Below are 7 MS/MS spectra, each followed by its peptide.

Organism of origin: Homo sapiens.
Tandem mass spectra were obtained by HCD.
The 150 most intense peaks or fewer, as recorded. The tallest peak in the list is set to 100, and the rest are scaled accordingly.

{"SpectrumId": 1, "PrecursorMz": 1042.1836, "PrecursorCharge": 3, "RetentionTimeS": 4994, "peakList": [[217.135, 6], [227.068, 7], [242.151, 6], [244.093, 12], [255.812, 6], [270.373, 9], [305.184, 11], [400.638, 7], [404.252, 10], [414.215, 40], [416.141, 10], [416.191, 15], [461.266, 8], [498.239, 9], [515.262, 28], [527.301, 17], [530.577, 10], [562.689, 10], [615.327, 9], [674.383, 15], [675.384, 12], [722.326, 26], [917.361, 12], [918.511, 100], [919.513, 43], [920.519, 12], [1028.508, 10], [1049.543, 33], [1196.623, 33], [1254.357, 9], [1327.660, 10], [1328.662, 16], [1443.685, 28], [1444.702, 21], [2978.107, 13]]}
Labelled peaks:
- 305.184: y3
- 404.252: y4
- 674.383: y7
- 918.511: y9
- 1049.543: y10
- 1196.623: y11
- 1327.660: y12
- 414.215: b3
- 527.301: b4
- 1028.508: b8
- 1443.685: b12
- 722.326: b12^2+
- 242.151: LQ internal
- 244.093: DQ internal
- 416.141: GDQD internal
- 416.191: PFGN internal
- 515.262: PFGNV internal
- 675.384: y7 M+1
- 919.513: y9 M+1
- 920.519: y9 M+2
Likeliest peptide: IYHLPQEFGDQDLLQMFMPFGNVVSAK (confidence 0.90)
Mods: none | Chemical formula: C144H214N34O40S2 | Calculated mass: 3123.5198 Da | Intensity explained: 76% | Protein's organism: Homo sapiens

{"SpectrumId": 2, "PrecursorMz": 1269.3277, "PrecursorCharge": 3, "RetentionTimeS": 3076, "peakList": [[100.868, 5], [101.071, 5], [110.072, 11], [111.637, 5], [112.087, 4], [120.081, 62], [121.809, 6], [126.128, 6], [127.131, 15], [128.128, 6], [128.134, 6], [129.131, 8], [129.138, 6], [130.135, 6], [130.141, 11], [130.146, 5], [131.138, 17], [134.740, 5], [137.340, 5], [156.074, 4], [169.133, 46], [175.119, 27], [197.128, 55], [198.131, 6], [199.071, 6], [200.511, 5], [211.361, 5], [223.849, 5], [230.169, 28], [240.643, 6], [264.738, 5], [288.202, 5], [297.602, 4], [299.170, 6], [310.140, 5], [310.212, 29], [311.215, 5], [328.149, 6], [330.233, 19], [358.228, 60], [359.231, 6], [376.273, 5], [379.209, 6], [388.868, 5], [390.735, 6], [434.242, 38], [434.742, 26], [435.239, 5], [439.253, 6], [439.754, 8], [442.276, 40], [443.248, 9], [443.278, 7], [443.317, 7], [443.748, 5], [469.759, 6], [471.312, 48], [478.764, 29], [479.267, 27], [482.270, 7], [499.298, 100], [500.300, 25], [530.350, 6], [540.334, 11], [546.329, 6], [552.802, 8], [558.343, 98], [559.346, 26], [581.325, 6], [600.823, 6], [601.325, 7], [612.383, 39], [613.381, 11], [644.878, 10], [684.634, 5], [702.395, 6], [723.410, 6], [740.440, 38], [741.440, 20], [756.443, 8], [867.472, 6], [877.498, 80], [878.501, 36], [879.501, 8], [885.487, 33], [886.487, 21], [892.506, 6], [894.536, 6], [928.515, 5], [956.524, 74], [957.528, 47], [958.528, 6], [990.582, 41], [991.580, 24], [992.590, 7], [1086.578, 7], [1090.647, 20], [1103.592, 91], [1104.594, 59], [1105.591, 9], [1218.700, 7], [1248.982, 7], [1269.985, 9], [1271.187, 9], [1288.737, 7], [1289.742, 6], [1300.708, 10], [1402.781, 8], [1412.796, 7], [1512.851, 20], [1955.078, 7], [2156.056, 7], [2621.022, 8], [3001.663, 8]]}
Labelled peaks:
- 175.119: y1
- 288.202: y2
- 442.276: y4
- 499.298: y5
- 612.383: y6
- 740.440: y7
- 877.498: y8
- 439.253: y8^2+
- 990.582: y9
- 1288.737: y12
- 644.878: y12^2+
- 1402.781: y13
- 482.270: y5-NH3
- 723.410: y7-NH3
- 169.133: PV-CO internal
- 197.128: PV internal
- 299.170: LNA internal
- 310.140: PTE-H2O internal
- 310.212: PVL internal
- 328.149: PTE internal
- 379.209: IHQ internal
- 581.325: PVLVGD internal
- 101.071: imm(Q)
- 110.072: imm(H)
- 112.087: imm(R-NH3)
- 120.081: imm(F)
- 198.131: PV internal M+1
- 311.215: PVL internal M+1
- 443.278: y4 M+1
- 500.300: y5 M+1
- 613.381: y6 M+1
- 741.440: y7 M+1
- 878.501: y8 M+1
- 879.501: y8 M+2
- 991.580: y9 M+1
- 992.590: y9 M+2
- 1289.742: y12 M+1
Likeliest peptide: TKQLSPTEAFPVLVGDM[+15.9949]DNSGSLNAQVIHQLGPGLR (confidence 0.90)
Mods: oxidation on M17 | Chemical formula: C165H269N47O54S | Calculated mass: 3804.9469 Da | Intensity explained: 41% | Protein's organism: Homo sapiens

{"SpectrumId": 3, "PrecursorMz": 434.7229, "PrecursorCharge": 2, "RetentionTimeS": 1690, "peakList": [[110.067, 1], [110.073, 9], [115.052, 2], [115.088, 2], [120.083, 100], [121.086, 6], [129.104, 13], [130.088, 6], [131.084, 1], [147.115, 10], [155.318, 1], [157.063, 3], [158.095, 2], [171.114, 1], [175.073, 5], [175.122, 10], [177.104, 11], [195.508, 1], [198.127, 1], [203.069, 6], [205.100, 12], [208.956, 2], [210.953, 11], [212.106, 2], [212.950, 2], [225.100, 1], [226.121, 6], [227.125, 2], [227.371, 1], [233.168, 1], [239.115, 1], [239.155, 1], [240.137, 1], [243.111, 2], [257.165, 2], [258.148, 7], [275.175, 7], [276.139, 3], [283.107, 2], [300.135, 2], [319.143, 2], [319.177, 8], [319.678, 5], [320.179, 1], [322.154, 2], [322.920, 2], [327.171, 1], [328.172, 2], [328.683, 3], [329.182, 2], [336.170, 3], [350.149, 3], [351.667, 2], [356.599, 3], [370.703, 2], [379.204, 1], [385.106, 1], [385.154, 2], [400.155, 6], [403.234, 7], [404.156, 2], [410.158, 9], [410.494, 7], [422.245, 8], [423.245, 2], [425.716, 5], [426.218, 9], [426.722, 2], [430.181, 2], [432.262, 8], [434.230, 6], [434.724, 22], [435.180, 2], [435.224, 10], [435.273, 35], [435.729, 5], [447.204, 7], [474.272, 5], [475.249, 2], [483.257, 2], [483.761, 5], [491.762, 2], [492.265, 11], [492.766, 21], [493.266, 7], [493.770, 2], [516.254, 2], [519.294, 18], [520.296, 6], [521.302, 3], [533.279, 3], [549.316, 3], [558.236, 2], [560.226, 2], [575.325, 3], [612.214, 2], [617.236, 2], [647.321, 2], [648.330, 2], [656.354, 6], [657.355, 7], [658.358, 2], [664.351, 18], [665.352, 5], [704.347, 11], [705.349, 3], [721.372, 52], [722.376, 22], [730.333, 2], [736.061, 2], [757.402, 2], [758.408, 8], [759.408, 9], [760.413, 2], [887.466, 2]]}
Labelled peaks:
- 147.115: y1
- 275.175: y2
- 422.245: y3
- 664.351: y5
- 721.372: y6
- 205.100: b2
- 319.143: b3
- 447.204: b4
- 129.104: y1-H2O
- 130.088: y1-NH3
- 257.165: y2-H2O
- 258.148: y2-NH3
- 533.279: y4-NH3
- 647.321: y5-NH3
- 704.347: y6-NH3
- 430.181: b4-NH3
- 177.104: a2
- 425.716: prec-H2O^2+
- 434.724: prec^2+
- 243.111: NQ internal
- 276.139: QF internal
- 300.135: GNQ internal
- 120.083: imm(F)
- 121.086: imm(F) M+1
- 423.245: y3 M+1
- 435.224: prec^2+ M+1
- 435.729: prec^2+ M+2
- 648.330: y5-NH3 M+1
- 665.352: y5 M+1
- 705.349: y6-NH3 M+1
- 722.376: y6 M+1
Likeliest peptide: FGNQFQK (confidence 0.99)
Mods: none | Chemical formula: C40H57N11O11 | Calculated mass: 867.4239 Da | Intensity explained: 51% | Protein's organism: Homo sapiens

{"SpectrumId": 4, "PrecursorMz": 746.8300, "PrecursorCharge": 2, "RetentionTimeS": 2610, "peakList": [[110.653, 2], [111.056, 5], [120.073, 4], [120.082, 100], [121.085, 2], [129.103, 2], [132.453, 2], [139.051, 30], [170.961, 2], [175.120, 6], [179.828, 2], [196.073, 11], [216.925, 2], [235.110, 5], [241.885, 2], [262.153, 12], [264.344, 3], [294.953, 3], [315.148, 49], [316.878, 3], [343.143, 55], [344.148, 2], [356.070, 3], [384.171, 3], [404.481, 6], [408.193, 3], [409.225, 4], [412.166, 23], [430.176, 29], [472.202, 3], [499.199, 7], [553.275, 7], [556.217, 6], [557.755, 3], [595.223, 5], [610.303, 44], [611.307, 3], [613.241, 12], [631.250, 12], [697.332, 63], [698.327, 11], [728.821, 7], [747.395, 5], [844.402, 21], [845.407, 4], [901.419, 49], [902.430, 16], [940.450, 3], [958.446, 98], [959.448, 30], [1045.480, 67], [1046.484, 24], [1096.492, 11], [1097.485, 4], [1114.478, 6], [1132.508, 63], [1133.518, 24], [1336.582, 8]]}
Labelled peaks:
- 175.120: y1
- 262.153: y2
- 409.225: y3
- 553.275: y5
- 610.303: y6
- 697.332: y7
- 844.402: y8
- 901.419: y9
- 958.446: y10
- 1045.480: y11
- 1132.508: y12
- 1336.582: y14
- 557.755: y12-H2O^2+
- 139.051: b2-H2O
- 196.073: b3-H2O
- 343.143: b4-H2O
- 430.176: b5-H2O
- 631.250: b8-H2O
- 235.110: FS internal
- 120.082: imm(F)
- 121.085: imm(F) M+1
- 344.148: b4-H2O M+1
- 611.307: y6 M+1
- 845.407: y8 M+1
- 902.430: y9 M+1
- 959.448: y10 M+1
- 1046.484: y11 M+1
- 1133.518: y12 M+1
Likeliest peptide: [+42.0106]-GGGFSSGGFSGGSFSR (confidence 0.99)
Mods: acetylation on the N-terminus | Chemical formula: C64H89N19O23 | Calculated mass: 1491.6379 Da | Intensity explained: 80% | Protein's organism: Homo sapiens

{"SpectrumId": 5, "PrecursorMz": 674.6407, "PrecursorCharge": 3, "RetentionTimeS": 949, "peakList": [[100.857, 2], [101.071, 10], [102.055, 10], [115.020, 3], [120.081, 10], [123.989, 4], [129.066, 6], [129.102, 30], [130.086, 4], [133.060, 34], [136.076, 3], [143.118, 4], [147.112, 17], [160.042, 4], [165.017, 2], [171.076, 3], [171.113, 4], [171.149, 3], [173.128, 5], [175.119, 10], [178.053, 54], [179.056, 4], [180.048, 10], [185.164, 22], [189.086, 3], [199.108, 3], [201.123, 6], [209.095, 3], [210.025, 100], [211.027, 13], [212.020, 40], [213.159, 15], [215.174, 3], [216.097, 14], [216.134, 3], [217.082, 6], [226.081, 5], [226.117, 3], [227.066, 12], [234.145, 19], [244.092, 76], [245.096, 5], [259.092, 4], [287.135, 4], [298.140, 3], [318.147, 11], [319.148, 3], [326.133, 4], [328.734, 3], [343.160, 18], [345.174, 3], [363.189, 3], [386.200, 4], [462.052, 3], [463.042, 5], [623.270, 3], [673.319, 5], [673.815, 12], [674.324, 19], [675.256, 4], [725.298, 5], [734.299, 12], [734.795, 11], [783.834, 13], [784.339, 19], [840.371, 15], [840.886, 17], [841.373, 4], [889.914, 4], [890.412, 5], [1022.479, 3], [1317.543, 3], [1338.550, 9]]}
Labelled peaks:
- 147.112: y1
- 234.145: y2
- 363.189: y3
- 623.270: y5
- 1338.550: y11
- 734.299: y12^2+
- 783.834: y13^2+
- 840.371: y14^2+
- 889.914: y15^2+
- 244.092: b2
- 343.160: b3
- 129.102: y1-H2O
- 130.086: y1-NH3
- 216.134: y2-H2O
- 345.174: y3-H2O
- 725.298: y12-H2O^2+
- 226.081: b2-H2O
- 227.066: b2-NH3
- 326.133: b3-NH3
- 216.097: a2
- 101.071: imm(Q)
- 102.055: imm(E)
- 245.096: b2 M+1
- 734.795: y12^2+ M+1
- 784.339: y13^2+ M+1
- 890.412: y15^2+ M+1
Likeliest peptide: DQVLVESDNENRMEESK (confidence 0.99)
Mods: none | Chemical formula: C80H132N24O35S | Calculated mass: 2020.9008 Da | Intensity explained: 40%

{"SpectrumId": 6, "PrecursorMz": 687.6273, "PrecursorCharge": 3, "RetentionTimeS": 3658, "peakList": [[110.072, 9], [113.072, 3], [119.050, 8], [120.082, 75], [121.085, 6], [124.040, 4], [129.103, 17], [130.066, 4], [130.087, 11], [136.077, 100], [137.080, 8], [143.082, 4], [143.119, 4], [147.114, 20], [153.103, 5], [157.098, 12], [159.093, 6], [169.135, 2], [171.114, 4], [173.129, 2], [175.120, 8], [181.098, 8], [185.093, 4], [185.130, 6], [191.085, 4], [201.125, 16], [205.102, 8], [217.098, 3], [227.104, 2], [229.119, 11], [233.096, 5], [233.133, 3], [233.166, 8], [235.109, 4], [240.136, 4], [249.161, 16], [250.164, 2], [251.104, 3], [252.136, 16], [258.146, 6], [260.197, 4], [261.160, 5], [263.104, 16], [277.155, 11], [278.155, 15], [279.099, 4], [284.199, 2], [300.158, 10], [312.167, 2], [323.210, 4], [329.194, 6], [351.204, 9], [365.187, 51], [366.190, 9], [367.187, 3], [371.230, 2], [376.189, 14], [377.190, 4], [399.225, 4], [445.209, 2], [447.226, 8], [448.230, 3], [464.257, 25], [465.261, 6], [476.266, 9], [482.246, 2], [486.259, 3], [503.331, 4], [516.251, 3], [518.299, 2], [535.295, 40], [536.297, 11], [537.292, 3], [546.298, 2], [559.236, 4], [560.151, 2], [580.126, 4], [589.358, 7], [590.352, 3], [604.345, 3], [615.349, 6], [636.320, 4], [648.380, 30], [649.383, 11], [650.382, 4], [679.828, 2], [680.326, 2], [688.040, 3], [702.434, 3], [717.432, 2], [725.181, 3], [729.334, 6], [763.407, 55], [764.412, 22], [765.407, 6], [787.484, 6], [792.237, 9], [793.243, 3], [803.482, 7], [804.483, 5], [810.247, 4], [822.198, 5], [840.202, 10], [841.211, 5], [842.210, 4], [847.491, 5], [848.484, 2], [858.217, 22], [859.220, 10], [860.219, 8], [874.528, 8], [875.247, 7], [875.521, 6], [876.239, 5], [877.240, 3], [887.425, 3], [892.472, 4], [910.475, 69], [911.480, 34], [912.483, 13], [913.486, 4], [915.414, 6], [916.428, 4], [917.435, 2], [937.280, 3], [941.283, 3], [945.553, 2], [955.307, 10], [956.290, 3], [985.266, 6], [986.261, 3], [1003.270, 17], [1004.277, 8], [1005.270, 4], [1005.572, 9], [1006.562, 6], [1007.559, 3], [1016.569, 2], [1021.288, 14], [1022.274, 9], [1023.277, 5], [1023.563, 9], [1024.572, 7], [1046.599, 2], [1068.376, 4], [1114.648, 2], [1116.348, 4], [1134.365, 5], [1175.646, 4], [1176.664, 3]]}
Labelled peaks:
- 147.114: y1
- 278.155: y2
- 365.187: y3
- 464.257: y4
- 535.295: y5
- 648.380: y6
- 763.407: y7
- 910.475: y8
- 1023.563: y9
- 875.247: b6
- 129.103: y1-H2O
- 130.087: y1-NH3
- 447.226: y4-NH3
- 892.472: y8-H2O
- 143.119: AV-CO internal
- 171.114: AV internal
- 185.130: IA internal
- 201.125: DI-CO internal
- 229.119: DI internal
- 233.166: LF-CO internal
- 235.109: FD-CO internal
- 240.136: AVS-H2O internal
- 249.161: YL-CO internal
- 251.104: YD-CO internal
- 258.146: AVS internal
- 261.160: LF internal
- 263.104: FD internal
- 277.155: YL internal
- 279.099: YD internal
- 284.199: IAV internal
- 300.158: DIA internal
- 371.230: IAVS internal
- 376.189: LFD internal
- 399.225: DIAV internal
- 120.082: imm(F)
- 136.077: imm(Y)
- 121.085: imm(F) M+1
- 137.080: imm(Y) M+1
- 250.164: YL-CO internal M+1
- 366.190: y3 M+1
- 377.190: LFD internal M+1
- 448.230: y4-NH3 M+1
- 465.261: y4 M+1
- 536.297: y5 M+1
- 649.383: y6 M+1
- 650.382: y6 M+2
- 764.412: y7 M+1
- 911.480: y8 M+1
- 912.483: y8 M+2
- 913.486: y8 M+3
- 1024.572: y9 M+1
Likeliest peptide: M[+15.9949]C[+57.0215]EC[+57.0215]YDYLFDIAVSMK (confidence 0.99)
Mods: oxidation on M1, carbamidomethylation on C2 and carbamidomethylation on C4 | Chemical formula: C89H133N19O29S4 | Calculated mass: 2059.8399 Da | Intensity explained: 62% | Protein's organism: Homo sapiens
Probably mixed in: KAAVMATLLFPGR/2 at m/z 687.91, with y1 175.120, y3 329.194, y4 476.266, y6 702.434, y7 803.482

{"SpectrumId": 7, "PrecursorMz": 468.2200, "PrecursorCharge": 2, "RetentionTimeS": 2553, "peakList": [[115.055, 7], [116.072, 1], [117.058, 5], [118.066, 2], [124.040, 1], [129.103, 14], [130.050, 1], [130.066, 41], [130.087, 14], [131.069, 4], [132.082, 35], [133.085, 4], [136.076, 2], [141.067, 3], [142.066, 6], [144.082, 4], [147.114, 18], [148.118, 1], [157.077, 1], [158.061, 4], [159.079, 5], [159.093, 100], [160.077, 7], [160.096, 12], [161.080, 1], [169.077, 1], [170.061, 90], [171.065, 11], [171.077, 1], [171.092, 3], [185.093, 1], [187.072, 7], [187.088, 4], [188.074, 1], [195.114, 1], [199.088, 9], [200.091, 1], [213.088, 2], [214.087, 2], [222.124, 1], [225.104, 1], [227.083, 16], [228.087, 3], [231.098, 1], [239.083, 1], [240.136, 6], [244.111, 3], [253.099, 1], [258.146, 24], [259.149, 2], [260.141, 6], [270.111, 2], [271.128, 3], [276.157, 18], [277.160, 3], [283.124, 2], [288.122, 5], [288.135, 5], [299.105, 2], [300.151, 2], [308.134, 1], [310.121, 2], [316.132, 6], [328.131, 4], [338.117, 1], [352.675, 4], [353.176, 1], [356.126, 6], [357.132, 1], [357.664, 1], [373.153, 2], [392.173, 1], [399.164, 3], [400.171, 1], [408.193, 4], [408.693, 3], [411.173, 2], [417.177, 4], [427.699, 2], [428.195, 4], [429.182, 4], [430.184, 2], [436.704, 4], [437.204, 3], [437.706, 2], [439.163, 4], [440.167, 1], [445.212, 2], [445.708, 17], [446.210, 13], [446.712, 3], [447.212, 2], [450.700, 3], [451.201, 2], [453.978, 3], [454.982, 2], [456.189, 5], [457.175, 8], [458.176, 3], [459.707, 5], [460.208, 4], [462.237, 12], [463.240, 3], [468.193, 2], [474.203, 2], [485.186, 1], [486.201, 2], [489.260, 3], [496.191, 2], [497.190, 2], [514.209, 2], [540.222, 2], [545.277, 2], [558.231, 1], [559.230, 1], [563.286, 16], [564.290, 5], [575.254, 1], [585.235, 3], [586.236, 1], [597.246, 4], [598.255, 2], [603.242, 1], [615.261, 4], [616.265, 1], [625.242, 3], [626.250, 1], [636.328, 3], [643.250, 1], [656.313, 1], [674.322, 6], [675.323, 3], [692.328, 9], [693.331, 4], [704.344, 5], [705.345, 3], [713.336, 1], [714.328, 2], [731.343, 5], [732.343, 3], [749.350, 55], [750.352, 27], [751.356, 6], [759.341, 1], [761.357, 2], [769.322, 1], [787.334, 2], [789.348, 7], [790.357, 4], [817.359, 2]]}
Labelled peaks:
- 147.114: y1
- 276.157: y2
- 462.237: y3
- 563.286: y4
- 692.328: y5
- 749.350: y6
- 244.111: b2
- 373.153: b3
- 474.203: b4
- 129.103: y1-H2O
- 130.087: y1-NH3
- 258.146: y2-H2O
- 445.212: y3-NH3
- 545.277: y4-H2O
- 674.322: y5-H2O
- 731.343: y6-H2O
- 456.189: b4-H2O
- 459.707: prec-NH3^2+
- 159.079: GE-CO internal
- 187.072: GE internal
- 213.088: ET-H2O internal
- 231.098: ET internal
- 260.141: TW-CO internal
- 270.111: GET-H2O internal
- 288.122: GET internal
- 288.135: TW internal
- 316.132: WE internal
- 417.177: ETW internal
- 159.093: imm(W)
- 148.118: y1 M+1
- 160.096: imm(W) M+1
- 188.074: GE internal M+1
- 259.149: y2-H2O M+1
- 277.160: y2 M+1
- 460.208: prec-NH3^2+ M+1
- 463.240: y3 M+1
- 564.290: y4 M+1
- 675.323: y5-H2O M+1
- 693.331: y5 M+1
- 732.343: y6-H2O M+1
- 750.352: y6 M+1
- 751.356: y6 M+2
Likeliest peptide: WGETWEK (confidence 0.99)
Mods: none | Chemical formula: C44H58N10O13 | Calculated mass: 934.4185 Da | Intensity explained: 48% | Protein's organism: Homo sapiens